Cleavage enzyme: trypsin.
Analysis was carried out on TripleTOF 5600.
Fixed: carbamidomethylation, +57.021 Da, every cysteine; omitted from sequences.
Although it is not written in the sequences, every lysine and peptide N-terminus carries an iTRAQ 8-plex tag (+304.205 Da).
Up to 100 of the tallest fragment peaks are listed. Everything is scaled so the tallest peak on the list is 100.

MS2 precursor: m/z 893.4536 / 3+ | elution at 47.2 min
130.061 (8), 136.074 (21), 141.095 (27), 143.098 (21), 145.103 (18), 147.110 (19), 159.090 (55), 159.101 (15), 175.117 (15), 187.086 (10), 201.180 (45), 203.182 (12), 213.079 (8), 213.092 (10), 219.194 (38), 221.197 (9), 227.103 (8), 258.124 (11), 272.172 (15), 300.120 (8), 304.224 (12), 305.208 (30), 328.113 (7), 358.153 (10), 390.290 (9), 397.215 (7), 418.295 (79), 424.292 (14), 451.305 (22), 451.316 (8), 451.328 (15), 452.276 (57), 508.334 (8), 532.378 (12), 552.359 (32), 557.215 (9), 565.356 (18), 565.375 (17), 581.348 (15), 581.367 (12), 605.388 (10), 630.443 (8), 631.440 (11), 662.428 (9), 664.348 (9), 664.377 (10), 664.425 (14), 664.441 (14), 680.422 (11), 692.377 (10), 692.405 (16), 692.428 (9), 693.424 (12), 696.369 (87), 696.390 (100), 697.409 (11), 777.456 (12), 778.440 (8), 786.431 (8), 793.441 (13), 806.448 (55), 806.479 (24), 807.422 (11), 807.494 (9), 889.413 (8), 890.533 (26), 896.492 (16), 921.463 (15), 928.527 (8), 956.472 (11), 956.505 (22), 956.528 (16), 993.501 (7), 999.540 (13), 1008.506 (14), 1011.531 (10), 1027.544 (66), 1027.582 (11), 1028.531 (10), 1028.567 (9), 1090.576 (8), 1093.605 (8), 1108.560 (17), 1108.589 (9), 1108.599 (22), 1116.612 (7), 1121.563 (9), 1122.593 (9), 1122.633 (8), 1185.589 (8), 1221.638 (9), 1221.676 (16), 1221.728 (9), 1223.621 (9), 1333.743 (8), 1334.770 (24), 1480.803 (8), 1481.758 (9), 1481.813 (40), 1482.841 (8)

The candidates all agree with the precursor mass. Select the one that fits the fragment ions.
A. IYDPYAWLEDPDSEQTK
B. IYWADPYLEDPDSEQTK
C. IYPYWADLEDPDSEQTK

The answer is A. The number of matched b and y ions is 13 for A, 10 for B and 10 for C.

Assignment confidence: 99%
Fragment matches:
m/z 451.316: y1
m/z 552.359: y2
m/z 680.422: y3
m/z 896.492: y5
m/z 1011.531: y6
m/z 1108.589: y7
m/z 1223.621: y8
m/z 418.295: b1
m/z 581.367: b2
m/z 696.390: b3
m/z 793.441: b4
m/z 956.505: b5
m/z 1027.544: b6
m/z 993.501: y6-H2O
m/z 1090.576: y7-H2O
m/z 300.120: PDS internal
m/z 328.113: DPD internal
m/z 136.074: imm(Y)
m/z 159.090: imm(W)